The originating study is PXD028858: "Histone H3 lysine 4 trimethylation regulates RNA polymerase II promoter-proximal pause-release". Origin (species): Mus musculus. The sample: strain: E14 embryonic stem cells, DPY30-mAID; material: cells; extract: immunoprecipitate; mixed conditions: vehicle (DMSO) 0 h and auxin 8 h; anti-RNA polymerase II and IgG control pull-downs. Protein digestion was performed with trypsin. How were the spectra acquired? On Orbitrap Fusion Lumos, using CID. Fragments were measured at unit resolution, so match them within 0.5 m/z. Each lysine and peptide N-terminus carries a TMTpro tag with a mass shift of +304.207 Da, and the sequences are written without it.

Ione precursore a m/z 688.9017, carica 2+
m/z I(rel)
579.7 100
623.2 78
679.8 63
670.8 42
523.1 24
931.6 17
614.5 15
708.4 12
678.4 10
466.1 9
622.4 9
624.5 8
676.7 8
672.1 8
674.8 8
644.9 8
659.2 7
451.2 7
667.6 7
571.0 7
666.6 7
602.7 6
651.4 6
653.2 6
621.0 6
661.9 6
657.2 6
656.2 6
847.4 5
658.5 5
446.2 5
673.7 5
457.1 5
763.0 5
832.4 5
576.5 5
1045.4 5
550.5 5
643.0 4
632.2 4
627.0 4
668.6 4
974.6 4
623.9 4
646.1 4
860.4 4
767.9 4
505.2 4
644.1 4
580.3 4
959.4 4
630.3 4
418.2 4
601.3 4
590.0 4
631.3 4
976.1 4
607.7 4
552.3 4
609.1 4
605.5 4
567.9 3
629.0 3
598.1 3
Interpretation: ISPETVNLSI (prob. 0.90)
Modifications: only the fixed ones
Molecular formula: C55[13C]7H106N12[15N]2O20
Share of listed intensity explained: 15%
Cleavages seen: 4 of 9
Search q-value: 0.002
Source protein: Protein CIP2A (Cip2a, Q8BWY9)
Organism: Mus musculus
Interpreted peaks:
y4: 446.2
b1: 418.2
b2: 505.2
b5: 832.4
b6: 931.6
precursor-H2O++: 679.8